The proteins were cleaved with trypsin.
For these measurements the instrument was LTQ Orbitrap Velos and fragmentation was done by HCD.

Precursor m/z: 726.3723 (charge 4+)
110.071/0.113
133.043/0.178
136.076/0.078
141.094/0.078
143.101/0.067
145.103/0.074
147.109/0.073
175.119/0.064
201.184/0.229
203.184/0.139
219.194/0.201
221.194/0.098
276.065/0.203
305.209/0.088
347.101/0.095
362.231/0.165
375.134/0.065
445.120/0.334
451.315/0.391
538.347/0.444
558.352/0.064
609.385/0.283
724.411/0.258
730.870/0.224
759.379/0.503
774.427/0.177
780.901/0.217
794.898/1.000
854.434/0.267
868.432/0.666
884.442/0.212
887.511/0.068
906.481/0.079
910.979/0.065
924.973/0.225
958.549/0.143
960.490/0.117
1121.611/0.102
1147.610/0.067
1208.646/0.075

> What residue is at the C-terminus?
Lysine, i.e. K.

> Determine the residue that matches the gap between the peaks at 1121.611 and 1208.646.
The observed gap, 87.035, agrees with the residue mass of serine (S), 87.032.

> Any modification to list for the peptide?
Yes, it bears an iTRAQ 8-plex tag on the N-terminus, carbamidomethylation on C18 and an iTRAQ 8-plex tag on K22.

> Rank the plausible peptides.
[+304.2054]-GPVTDLAYSHDGAFLAVC[+57.0215]DASK[+304.2054]
P(correct): 0.99

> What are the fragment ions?
b(13)^2+ 794.898
b(14)^2+ 868.432
b(12)^2+ 759.379
y(2) 538.347
y(1) 451.315
y(3) 609.385
y(4) 724.411
b(15)^2+ 924.973
b(11)^2+ 730.870
y(5) 884.442
int(C[+57.0215]D) 276.065
immonium C(cam) 133.043
b(5) 774.427
b(1) 362.231
b(7) 958.549
b(16)^2+ 960.490
immonium H 110.071
b(8) 1121.611
int(C[+57.0215]DA) 347.101
whole tag 305.209
immonium Y 136.076
b(9) 1208.646
b(6) 887.511
int(VC[+57.0215]D) 375.134
b(3) 558.352

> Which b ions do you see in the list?
b1, b3, b5, b6, b7, b8, b9, b11, b12, b13, b14, b15 and b16.

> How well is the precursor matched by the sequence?
The m/z calculates to 726.3771, so the error is -6.6 ppm.

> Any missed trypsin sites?
None present.